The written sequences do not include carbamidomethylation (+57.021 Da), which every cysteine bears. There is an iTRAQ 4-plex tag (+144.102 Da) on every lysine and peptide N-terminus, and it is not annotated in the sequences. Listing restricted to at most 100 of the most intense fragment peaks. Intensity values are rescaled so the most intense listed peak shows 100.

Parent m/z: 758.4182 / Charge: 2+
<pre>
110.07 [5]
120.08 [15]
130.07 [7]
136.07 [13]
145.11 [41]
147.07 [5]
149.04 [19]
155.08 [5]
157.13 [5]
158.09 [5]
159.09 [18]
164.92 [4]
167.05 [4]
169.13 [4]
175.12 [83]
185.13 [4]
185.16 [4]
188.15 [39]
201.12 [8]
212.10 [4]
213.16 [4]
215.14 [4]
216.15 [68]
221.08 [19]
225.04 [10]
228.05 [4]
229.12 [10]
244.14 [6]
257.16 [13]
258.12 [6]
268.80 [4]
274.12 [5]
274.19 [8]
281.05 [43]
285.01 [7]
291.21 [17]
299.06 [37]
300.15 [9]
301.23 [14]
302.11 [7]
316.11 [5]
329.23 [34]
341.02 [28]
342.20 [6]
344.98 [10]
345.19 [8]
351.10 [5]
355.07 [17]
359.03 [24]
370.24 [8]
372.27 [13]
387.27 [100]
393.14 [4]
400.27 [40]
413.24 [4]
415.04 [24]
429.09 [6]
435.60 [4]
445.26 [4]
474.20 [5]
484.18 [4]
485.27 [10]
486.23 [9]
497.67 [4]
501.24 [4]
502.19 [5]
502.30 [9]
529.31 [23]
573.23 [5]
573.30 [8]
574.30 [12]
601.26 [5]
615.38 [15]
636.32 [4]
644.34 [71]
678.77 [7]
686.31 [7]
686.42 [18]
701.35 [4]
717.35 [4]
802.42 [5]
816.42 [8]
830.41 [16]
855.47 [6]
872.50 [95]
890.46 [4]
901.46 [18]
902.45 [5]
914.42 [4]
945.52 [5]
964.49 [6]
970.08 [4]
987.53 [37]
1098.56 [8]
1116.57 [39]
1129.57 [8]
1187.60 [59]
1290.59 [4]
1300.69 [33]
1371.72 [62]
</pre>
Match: ALAEDWALDLVR (confident, 99%)
Modified residues: only the fixed ones
Formula: C66[13C]3H110N17[15N]O20
Precursor error: +0.2 ppm
Cleavages seen: 11 of 11
Protein match: Adenylyltransferase and sulfurtransferase MOCS3 (Mocs3, A2BDX3)
Position in protein: 160-171
Species: Mus musculus
Stretches of unproven order: none
Identified fragments: 175.12 (y1); 274.19 (y2); 387.27 (y3); 502.30 (y4); 615.38 (y5); 686.42 (y6); 872.50 (y7); 987.53 (y8); 1116.57 (y9); 1187.60 (y10); 1300.69 (y11); 216.15 (b1); 329.23 (b2); 400.27 (b3); 529.31 (b4); 644.34 (b5); 830.41 (b6); 901.46 (b7); 1129.57 (b9); 158.09 (y1-NH3); 257.16 (y2-NH3); 370.24 (y3-NH3); 485.27 (y4-NH3); 855.47 (y7-NH3); 1098.56 (y9-H2O); 188.15 (a1); 301.23 (a2); 372.27 (a3); 802.42 (a6); 157.13 (int(LA-CO)); 185.13 (int(LA)); 185.16 (int(LV-CO)); 201.12 (int(LD-CO)); 213.16 (int(LV)); 229.12 (int(LD)); 258.12 (int(WA)); 274.12 (int(DW-CO)); 300.15 (int(ALD)); 302.11 (int(DW)); 316.11 (int(AED)); 342.20 (int(LDL)); 413.24 (int(ALDL)); 486.23 (int(DWAL)); 502.19 (int(AEDW)); 159.09 (immonium W); 145.11 (whole tag)

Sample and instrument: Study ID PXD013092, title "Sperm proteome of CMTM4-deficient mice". Sample from Mus musculus. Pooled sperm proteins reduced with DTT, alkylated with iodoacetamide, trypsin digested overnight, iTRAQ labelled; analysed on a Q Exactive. Sample conditions: material: sperm; itraq mix: Cmtm4 knockout and wild type. Proteins were proteolysed with trypsin. Spectra from Q Exactive.